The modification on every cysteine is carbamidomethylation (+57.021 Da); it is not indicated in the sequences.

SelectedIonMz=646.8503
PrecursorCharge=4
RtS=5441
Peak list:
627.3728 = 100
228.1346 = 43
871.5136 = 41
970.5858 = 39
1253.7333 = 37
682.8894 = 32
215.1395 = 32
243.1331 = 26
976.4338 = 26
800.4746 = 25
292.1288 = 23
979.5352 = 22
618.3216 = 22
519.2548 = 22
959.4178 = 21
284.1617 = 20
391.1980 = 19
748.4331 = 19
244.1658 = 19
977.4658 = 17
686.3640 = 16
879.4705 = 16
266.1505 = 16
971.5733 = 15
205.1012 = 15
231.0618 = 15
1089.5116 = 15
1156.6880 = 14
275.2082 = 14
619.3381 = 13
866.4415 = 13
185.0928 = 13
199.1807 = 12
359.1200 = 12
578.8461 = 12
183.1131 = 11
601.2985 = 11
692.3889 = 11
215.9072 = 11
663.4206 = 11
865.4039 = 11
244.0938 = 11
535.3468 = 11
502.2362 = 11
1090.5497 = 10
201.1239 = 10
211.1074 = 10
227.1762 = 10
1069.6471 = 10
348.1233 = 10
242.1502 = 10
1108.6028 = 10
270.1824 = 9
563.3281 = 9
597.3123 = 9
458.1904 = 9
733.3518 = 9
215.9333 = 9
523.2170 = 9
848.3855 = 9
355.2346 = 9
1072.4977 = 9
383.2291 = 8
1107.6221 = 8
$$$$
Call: LNYQVDDQLLEPSVVAHQFLKK
Match probability: 99%
Modifications: none | Chemical formula: C118H186N30O35 | Precursor error: +0.9 ppm | Explained intensity: 75% | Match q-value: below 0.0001 | Measured neutral mass: 2583.372 Da | Residues whose order the peaks leave open: L1-N2, L10-E11, Q18-L20
Fragment ions:
185.09: internal PS
199.18: internal LL-CO
211.11: b2-NH3
215.14: internal LE-CO
227.18: internal LL
228.13: b2
231.06: internal DD
242.15: internal QL
243.13: internal LE
244.09: internal DQ
266.15: internal PSV-H2O
270.18: internal VVA
275.21: y2
284.16: internal PSV
292.13: internal YQ
355.23: internal QLL
359.12: internal DDQ
383.23: internal PSVV
391.20: b3
458.19: internal QVDD
502.24: b4-NH3
519.25: b4
578.85: y10++
601.30: b5-NH3
618.32: b5
627.37: y11++
663.42: y5
682.89: y12-H2O++
733.35: b6
748.43: y13++
800.47: y6
848.39: b7
871.51: y7
959.42: b8-NH3
970.59: y8
976.43: b8
1069.65: y9
1072.50: b9-NH3
1089.51: b9
1090.55: b19-NH3++
1156.69: y10
1253.73: y11

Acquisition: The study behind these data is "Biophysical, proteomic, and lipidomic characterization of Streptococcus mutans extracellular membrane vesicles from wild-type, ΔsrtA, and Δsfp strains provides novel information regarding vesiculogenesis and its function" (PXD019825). The specimen is from Streptococcus mutans serotype C. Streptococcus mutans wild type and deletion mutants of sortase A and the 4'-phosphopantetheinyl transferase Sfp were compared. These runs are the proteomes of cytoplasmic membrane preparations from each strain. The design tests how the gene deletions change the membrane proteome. Bligh and Dyer protein extraction, trypsin/Lys-C digestion, nanoLC on C18 with a 260 min gradient, Q Exactive HF Orbitrap, label-free, data-dependent acquisition. Experimental condition: material: cytoplasmic membrane; medium: Terleckyj defined medium; genotype: wild type. Peptides were generated by digestion with trypsin. Data were collected on Q Exactive HF.